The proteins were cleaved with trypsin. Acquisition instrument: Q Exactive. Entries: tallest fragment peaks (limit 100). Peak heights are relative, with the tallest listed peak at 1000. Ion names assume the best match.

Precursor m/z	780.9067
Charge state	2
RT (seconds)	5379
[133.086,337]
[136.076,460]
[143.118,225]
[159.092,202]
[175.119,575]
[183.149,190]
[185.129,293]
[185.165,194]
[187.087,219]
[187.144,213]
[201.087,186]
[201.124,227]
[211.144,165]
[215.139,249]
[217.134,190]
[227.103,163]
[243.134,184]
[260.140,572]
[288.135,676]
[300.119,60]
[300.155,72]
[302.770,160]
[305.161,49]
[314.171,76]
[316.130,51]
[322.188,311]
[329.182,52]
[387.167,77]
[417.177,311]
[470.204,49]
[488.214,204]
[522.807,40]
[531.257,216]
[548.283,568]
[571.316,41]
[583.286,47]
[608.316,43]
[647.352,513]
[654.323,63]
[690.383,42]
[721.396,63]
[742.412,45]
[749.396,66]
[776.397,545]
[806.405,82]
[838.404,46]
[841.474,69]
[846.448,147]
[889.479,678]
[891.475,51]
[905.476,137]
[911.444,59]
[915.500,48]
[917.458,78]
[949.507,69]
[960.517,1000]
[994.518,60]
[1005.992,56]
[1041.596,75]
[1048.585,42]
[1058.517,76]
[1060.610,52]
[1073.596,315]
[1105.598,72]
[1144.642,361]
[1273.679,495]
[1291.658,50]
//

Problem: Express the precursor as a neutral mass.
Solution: 1559.799 Da. Working: subtract the proton mass 1.00728 from the m/z, then multiply by 2.

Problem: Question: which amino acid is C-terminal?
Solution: It is arginine (R).

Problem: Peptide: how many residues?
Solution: 13 residues.

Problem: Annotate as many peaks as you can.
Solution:
immonium W: 159.092
y(1): 175.119
internal AL: 185.129
internal EA: 201.087
internal LE-CO: 215.139
internal PE: 227.103
internal LE: 243.134
a(2): 260.140
b(2): 288.135
y(2)-NH3: 305.161
internal EAL: 314.171
internal WE: 316.130
y(2): 322.188
internal WEA: 387.167
b(3): 417.177
b(4)-H2O: 470.204
b(4): 488.214
y(4)-NH3: 531.257
y(4): 548.283
b(5)-H2O: 583.286
y(5): 647.352
b(6)-H2O: 654.323
y(6): 776.397
y(7): 889.479
y(8): 960.517
y(9): 1073.596
y(10): 1144.642
y(11): 1273.679

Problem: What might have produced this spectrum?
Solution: TWEALALEVPEFR
Certainty: confident, 99%

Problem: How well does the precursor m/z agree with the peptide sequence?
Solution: The calculated m/z comes out at 780.9065, for an error of +0.3 ppm.